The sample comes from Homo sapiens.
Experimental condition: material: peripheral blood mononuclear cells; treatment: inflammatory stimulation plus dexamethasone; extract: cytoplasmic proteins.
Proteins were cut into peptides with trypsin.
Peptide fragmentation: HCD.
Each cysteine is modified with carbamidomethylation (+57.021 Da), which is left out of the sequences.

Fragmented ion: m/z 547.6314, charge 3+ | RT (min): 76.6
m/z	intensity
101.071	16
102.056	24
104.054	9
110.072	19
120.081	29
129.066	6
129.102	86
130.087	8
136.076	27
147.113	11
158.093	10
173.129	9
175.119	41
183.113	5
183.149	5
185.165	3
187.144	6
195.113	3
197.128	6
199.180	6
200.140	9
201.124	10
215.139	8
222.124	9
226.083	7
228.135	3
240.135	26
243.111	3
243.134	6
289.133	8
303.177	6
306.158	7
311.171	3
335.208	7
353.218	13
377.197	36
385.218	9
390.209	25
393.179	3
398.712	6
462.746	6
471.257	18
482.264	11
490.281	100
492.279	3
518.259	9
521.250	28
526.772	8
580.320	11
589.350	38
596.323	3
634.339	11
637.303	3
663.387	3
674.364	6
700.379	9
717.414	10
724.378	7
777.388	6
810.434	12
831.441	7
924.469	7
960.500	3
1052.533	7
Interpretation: [Gln->pyro-Glu]-QKLEKAENQVLAMR
Estimated probability: 99%
Other candidates: none
Elemental formula: C70H121N21O22S
Monoisotopic mass: 1639.8716 Da
Precursor mass error: +0.5 ppm
Intensity explained: 55%
Cleavages seen: 11 of 13
Taxon: Homo sapiens
Interpreted peaks:
* 101.071 = immonium Q
* 102.056 = immonium E
* 104.054 = immonium M
* 158.093 = y1-NH3
* 175.119 = y1
* 200.140 = internal KA
* 215.139 = internal LE-CO
* 222.124 = b2-H2O
* 228.135 = internal QV
* 240.135 = b2
* 243.111 = internal NQ
* 243.134 = internal LE
* 289.133 = y2-NH3
* 306.158 = y2
* 335.208 = b3-H2O
* 353.218 = b3
* 377.197 = y3
* 462.746 = b8^2+
* 482.264 = b4
* 490.281 = y4
* 518.259 = b9-NH3^2+
* 526.772 = b9^2+
* 580.320 = y10^2+
* 589.350 = y5
* 663.387 = b6-H2O
* 700.379 = y6-NH3
* 717.414 = y6
* 810.434 = b7
* 831.441 = y7
* 924.469 = b8
* 960.500 = y8
* 1052.533 = b9